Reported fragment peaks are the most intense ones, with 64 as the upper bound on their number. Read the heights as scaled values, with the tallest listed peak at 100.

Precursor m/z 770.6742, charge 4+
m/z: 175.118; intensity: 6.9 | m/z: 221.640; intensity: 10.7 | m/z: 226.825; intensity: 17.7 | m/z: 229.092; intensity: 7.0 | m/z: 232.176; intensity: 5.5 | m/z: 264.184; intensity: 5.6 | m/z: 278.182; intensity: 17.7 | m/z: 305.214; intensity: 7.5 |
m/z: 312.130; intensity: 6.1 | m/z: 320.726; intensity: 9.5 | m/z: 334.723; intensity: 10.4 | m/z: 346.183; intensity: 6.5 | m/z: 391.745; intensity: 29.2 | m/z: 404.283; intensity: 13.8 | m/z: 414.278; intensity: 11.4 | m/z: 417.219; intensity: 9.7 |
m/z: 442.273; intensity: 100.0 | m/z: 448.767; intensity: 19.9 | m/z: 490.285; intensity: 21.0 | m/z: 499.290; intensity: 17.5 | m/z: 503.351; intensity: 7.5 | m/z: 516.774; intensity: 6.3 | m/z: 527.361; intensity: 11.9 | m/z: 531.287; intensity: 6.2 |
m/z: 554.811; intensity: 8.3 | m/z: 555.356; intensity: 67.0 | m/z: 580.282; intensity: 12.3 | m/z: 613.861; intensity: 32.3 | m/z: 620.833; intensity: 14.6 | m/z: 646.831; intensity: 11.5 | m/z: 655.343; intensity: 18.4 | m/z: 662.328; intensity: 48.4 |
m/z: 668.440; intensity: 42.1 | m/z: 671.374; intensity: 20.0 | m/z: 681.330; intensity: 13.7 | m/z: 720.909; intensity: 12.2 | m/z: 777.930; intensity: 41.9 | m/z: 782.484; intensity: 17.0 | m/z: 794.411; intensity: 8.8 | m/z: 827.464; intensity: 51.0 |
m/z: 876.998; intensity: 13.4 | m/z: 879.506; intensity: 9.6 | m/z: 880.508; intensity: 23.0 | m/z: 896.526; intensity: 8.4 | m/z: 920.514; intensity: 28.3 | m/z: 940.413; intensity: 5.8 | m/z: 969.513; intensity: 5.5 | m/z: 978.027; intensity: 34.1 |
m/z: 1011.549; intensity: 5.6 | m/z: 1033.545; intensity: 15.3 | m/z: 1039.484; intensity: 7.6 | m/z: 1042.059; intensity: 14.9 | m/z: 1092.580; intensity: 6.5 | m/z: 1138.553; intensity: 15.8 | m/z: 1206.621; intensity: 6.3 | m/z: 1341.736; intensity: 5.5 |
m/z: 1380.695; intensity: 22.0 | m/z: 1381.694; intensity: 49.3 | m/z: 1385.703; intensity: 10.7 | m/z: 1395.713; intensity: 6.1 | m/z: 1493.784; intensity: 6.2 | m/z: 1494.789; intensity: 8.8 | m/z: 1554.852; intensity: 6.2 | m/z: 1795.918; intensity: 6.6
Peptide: [+304.2071]-HIINNTQDSVVNVDK[+304.2071]LTYAGNR
Conf.: secure, 99%
Competing matches: -
Mods: a TMTpro tag on the N-terminus and a TMTpro tag on K15
Chemical formula: C121[13C]14H221N35[15N]4O42
Theoretical neutral mass: 3078.6707 Da
Share of listed intensity explained: 72%
Cleavages seen: 20 of 21
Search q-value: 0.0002
Peak annotations: 175.118 y1, 346.183 y3, 417.219 y4, 580.282 y5, 681.330 y6, 794.411 y7, 613.861 y8(2+), 1341.736 y9, 671.374 y9(2+), 720.909 y10(2+), 1554.852 y11, 777.930 y11(2+), 827.464 y12(2+), 876.998 y13(2+), 920.514 y14(2+), 978.027 y15(2+), 1042.059 y16(2+), 1092.580 y17(2+), 1206.621 y19(2+), 442.273 b1, 221.640 b1(2+), 555.356 b2, 278.182 b2(2+), 668.440 b3, 334.723 b3(2+), 782.484 b4, 391.745 b4(2+), 896.526 b5, 448.767 b5(2+), 499.290 b6(2+), 620.833 b8(2+), 969.513 y15-NH3(2+), 1033.545 y16-NH3(2+), 879.506 b5-NH3, 490.285 b6-H2O(2+), 554.811 b7-NH3(2+), 655.343 b9-H2O(2+), 414.278 a1, 527.361 a2, 229.092 internal-NN, 305.214 tag ion
Another precursor seems to contribute: [+304.2071]-VVVYDMPGTTR, charge 2, m/z 771.42; its peaks: 503.351 b2, 531.287 y5, 662.328 y6, 880.508 b5, 940.413 y8, 1011.549 b6, 1039.484 y9, 1138.553 y10

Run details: The enzyme used for digestion was trypsin. The mass spectrometer used for acquisition was Orbitrap Fusion Lumos.